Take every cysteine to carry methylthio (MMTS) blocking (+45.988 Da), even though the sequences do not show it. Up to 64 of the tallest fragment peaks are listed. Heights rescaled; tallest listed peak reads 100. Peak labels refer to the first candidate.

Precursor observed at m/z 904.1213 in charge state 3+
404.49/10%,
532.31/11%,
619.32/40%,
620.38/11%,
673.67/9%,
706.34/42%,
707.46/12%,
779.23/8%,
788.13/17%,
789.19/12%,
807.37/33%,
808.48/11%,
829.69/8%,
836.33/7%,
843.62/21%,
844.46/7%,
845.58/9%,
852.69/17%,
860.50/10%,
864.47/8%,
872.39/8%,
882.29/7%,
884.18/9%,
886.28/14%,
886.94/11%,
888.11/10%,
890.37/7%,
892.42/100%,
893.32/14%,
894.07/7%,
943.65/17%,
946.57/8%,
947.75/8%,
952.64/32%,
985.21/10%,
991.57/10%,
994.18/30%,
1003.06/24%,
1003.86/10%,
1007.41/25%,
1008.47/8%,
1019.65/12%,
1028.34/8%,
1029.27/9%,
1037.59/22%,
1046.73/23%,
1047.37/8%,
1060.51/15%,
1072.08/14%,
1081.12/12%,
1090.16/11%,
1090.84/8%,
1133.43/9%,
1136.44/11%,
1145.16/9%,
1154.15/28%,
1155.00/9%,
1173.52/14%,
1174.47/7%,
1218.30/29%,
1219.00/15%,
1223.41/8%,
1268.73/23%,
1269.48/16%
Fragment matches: y4 (532.31) | y5 (619.32) | y6 (706.34) | y7 (807.37) | y9 (1007.41) | y10 (1136.44) | y11 (1223.41) | y16 2+ (882.29) | b6 (860.50) | b8 (1060.51) | b9 (1173.52) | b13 2+ (788.13) | b14 2+ (852.69) | b16 2+ (952.64) | b17 2+ (1003.06) | b18 2+ (1046.73) | b19 2+ (1090.16) | b20 2+ (1154.15) | b21 2+ (1218.30) | y8-H2O (890.37) | b16-H2O 2+ (943.65) | b17-H2O 2+ (994.18) | b18-H2O 2+ (1037.59) | b19-H2O 2+ (1081.12) | b20-H2O 2+ (1145.16) | b22 2+ or y22-H2O 2+ (1268.73) | y5 isotope (620.38) | y6 isotope (707.46) | y7 isotope (808.48) | y9 isotope (1008.47) | b9 isotope (1174.47)
Possible sequences: {"RLEFWQSLIDAQSEVTTSSQQTR": 0.99}
Formula: C116H184N34O41
Calculated monoisotopic mass: 2709.3358 Da
Precursor error: +2.3 ppm
Matched intensity: 57%
Bonds covered: 13 of 22
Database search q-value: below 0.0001
Protein: Carboxylic ester hydrolase (BEMITA_LOCUS12924, A0A9P0AJY5)
Position in protein: 552-574
Taxon: Bemisia tabaci
Observed mass: 2709.342 Da

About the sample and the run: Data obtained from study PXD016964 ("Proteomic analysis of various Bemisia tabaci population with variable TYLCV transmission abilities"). The material is from Bemisia tabaci. Whole-body proteomes of nine laboratory-reared whitefly populations from two cryptic species (MEAM1 and MED) differing in their ability to transmit Tomato yellow leaf curl virus were compared. The aim was to find insect and bacterial symbiont proteins associated with efficient virus transmission, with three biological and three technical replicates per population. Sample conditions: material: whole adult insects; medium: cotton seedlings. Digestion enzyme: trypsin. The instrument in this experiment was LTQ Orbitrap Velos. The fragment scans are low resolution (about ±0.5 m/z).